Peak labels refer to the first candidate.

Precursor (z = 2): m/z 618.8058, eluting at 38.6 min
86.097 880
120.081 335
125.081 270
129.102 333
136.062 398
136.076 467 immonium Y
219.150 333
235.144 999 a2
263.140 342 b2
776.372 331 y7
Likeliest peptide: VYTPGVADVC[Carbamidomethyl]R, tentative, 60%

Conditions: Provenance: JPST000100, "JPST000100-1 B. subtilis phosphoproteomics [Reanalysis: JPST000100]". Sample origin: Bacillus subtilis. Digested with trypsin. Acquisition instrument: TripleTOF 5600.